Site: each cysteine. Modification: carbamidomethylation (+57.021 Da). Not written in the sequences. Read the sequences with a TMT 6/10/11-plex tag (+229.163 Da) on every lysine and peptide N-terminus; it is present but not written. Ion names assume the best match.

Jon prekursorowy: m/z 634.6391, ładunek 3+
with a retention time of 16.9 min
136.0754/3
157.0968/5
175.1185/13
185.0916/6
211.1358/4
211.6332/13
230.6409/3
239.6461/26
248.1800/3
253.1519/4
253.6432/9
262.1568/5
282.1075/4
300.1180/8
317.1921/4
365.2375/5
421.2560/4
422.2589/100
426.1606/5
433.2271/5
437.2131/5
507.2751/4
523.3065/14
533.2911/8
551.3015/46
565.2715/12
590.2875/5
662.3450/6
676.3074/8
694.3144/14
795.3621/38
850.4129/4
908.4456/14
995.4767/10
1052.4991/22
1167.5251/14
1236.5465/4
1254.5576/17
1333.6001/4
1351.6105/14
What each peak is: none made
First choice: none found

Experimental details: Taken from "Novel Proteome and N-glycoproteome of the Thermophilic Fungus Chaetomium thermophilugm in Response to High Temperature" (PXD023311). The sample was sourced from Thermochaetoides thermophila. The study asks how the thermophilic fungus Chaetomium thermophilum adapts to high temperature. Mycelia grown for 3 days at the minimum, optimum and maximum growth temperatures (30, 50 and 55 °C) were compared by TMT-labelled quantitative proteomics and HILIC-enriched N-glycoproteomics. Experimental condition: strain: CGMCC 3.17990; material: mycelium; medium: CCM medium; time: 3 days growth; temperature: 30, 50 and 55 °C mixed in one TMT set; fraction: 9. Digestion of the proteins employed trypsin. Fragmentation: HCD; instrument: Q Exactive Plus.